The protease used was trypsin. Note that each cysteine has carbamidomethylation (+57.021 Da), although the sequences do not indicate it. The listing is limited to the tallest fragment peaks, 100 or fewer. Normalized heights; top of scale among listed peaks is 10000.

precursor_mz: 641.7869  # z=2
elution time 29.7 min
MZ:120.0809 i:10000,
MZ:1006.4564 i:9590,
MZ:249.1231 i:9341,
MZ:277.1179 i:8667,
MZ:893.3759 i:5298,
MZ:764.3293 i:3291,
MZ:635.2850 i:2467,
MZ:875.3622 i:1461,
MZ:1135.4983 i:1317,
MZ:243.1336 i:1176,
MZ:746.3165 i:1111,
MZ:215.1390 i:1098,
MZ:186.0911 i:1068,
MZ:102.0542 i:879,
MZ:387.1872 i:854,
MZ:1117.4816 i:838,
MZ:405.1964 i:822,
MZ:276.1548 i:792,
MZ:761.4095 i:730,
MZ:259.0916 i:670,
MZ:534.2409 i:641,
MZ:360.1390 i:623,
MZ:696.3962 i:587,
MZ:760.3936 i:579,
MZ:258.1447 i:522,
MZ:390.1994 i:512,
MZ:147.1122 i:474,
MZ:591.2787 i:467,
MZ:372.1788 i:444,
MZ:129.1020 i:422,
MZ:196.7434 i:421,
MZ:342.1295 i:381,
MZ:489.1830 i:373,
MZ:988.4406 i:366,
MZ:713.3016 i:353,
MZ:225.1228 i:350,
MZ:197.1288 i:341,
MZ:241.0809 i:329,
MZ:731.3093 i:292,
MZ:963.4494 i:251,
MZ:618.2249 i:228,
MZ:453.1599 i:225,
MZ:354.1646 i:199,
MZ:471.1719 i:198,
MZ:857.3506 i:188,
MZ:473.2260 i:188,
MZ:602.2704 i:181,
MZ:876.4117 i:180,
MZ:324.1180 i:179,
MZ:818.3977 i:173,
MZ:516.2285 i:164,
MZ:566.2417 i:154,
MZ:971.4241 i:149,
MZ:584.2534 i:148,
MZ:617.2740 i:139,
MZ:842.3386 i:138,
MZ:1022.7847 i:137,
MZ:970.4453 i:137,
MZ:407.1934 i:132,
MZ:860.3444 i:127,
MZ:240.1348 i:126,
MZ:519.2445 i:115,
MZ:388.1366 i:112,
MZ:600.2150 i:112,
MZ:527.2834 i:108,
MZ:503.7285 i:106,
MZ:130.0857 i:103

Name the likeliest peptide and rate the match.
FELEETEEEK, probability 0.99

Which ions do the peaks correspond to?
147.1122 = y1, 276.1548 = y2, 405.1964 = y3, 534.2409 = y4, 635.2850 = y5, 764.3293 = y6, 893.3759 = y7, 1006.4564 = y8, 503.7285 = y8++, 1135.4983 = y9, 277.1179 = b2, 390.1994 = b3, 519.2445 = b4, 129.1020 = y1-H2O, 130.0857 = y1-NH3, 258.1447 = y2-H2O, 387.1872 = y3-H2O, 516.2285 = y4-H2O, 617.2740 = y5-H2O, 746.3165 = y6-H2O, 875.3622 = y7-H2O, 988.4406 = y8-H2O, 1117.4816 = y9-H2O, 249.1231 = a2, 215.1390 = int(EL-CO), 225.1228 = int(EL-H2O), 241.0809 = int(EE-H2O), 243.1336 = int(EL), 259.0916 = int(EE), 342.1295 = int(EET-H2O), 354.1646 = int(ELE-H2O), 360.1390 = int(EET), 372.1788 = int(ELE), 388.1366 = int(EEE), 473.2260 = int(LEET), 489.1830 = int(EETE), 102.0542 = imm E, 120.0809 = imm F